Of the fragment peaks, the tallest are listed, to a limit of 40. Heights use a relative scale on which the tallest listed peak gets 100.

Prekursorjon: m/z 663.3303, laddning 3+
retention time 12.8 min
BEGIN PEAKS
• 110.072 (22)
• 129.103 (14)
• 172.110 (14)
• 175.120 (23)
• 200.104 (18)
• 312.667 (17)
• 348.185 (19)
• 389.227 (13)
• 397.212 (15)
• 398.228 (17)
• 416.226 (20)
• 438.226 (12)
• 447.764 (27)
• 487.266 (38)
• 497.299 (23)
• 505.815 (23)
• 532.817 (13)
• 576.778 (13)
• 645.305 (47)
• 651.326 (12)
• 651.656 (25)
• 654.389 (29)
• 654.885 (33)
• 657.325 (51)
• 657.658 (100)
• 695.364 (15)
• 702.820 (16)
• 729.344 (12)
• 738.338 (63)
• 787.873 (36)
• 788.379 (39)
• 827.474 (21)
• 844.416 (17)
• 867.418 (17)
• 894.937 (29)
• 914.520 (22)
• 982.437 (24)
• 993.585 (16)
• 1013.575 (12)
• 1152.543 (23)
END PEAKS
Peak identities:
| m/z | ion |
|---|---|
| 175.120 | y1 +R |
| 416.226 | y4 +GSP |
| 487.266 | y5 +A |
| 312.667 | y6^2 +H |
| 695.364 | y7 +A |
| 348.185 | y7^2 |
| 867.418 | y9 +GD |
| 982.437 | y10 +D |
| 1152.543 | y12 +GI |
| 576.778 | y12^2 |
| 645.305 | y13^2 +H |
| 702.820 | y14^2 +D |
| 738.338 | y15^2 +A |
| 787.873 | y16^2 +V |
| 844.416 | y17^2 +L |
| 894.937 | y18^2 +T |
| 200.104 | b2 +QA |
| 397.212 | b4-17 |
| 438.226 | b9-18^2 |
| 172.110 | a2 |
| 657.325 | prec-18^3 |
| 657.658 | prec-17^3 |
| 110.072 | imm H |
| 788.379 | y16^2 isotope |
Putative peptide: QATLVADHGIDGDAHAGSPR
Estimated probability: 0.99
Modified residues: none
Intensity explained: 69%
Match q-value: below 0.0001
Measured neutral mass: 1986.969 Da

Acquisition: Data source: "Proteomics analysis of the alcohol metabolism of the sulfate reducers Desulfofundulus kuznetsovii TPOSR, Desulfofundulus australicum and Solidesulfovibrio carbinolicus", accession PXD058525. Conditions of this sample: material: cells; genotype: wild type; treatment: electron donor: ethanol; dose: 20 mM; medium: sulfate basal medium with cobalt and vitamin B12; time: mid-exponential phase. The peptides result from digestion with trypsin. Run on Orbitrap Exploris 480, fragmented with HCD.